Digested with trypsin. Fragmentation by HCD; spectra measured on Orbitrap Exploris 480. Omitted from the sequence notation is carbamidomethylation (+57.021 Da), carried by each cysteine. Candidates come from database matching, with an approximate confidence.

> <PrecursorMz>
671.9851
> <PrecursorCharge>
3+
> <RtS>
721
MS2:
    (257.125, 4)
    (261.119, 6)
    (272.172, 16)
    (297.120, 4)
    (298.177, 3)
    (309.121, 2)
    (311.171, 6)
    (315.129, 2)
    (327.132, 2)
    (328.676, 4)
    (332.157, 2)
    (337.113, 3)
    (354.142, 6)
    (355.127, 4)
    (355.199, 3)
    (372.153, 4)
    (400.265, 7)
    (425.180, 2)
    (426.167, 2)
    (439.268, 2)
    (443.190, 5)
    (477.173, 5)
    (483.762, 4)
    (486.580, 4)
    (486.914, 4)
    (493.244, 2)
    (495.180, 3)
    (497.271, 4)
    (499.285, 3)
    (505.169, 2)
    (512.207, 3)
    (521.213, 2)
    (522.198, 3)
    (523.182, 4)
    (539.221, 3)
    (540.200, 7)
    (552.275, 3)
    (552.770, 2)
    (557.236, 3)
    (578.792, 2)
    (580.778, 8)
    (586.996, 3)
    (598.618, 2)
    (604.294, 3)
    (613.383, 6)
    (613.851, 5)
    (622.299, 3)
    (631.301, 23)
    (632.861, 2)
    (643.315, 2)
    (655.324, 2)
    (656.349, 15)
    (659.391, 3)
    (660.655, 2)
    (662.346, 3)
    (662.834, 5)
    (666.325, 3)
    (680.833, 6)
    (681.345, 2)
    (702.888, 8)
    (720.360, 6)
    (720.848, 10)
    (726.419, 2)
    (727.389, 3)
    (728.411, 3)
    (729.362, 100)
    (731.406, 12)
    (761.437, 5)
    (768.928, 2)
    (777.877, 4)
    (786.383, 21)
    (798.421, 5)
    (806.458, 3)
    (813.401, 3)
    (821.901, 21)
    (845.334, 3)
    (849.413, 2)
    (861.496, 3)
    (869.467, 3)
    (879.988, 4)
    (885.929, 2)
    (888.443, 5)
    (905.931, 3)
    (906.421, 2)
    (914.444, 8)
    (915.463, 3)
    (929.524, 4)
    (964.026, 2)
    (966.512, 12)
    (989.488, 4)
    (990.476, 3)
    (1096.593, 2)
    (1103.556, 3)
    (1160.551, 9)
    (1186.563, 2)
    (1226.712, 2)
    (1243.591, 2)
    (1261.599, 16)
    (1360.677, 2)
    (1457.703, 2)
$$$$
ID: GEGQANPVTGNTCDNVKPR
Probability correct: 0.99
Also possible: none
Mods: only the fixed ones
Chemical formula: C80H132N28O31S
Monoisotopic mass: 2012.9334 Da
Share of listed intensity explained: 63%
Cleavages seen: 15 of 18
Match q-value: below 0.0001
Order not shown by the fragments: G1-E2, N15-V16, P18-R19
Identified fragments:
| m/z | ion |
|---|---|
| 272.172 | y2 |
| 400.265 | y3 |
| 613.383 | y5 |
| 728.411 | y6 |
| 888.443 | y7 |
| 989.488 | y8 |
| 552.275 | y9++ |
| 1160.551 | y10 |
| 580.778 | y10++ |
| 1261.599 | y11 |
| 631.301 | y11++ |
| 1360.677 | y12 |
| 680.833 | y12++ |
| 1457.703 | y13 |
| 729.362 | y13++ |
| 786.383 | y14++ |
| 821.901 | y15++ |
| 885.929 | y16++ |
| 914.444 | y17++ |
| 372.153 | b4 |
| 443.190 | b5 |
| 557.236 | b6 |
| 1243.591 | y11-H2O |
| 622.299 | y11-H2O++ |
| 720.360 | y13-H2O++ |
| 720.848 | y13-NH3++ |
| 777.877 | y14-NH3++ |
| 813.401 | y15-NH3++ |
| 905.931 | y17-NH3++ |
| 354.142 | b4-H2O |
| 355.127 | b4-NH3 |
| 425.180 | b5-H2O |
| 426.167 | b5-NH3 |
| 539.221 | b6-H2O |
| 540.200 | b6-NH3 |
| 257.125 | internal GQA |
| 297.120 | internal EGQ-H2O |
| 298.177 | internal PVT |
| 311.171 | internal NPV |
| 315.129 | internal EGQ |
| 355.199 | internal PVTG |
| 439.268 | internal NVKP |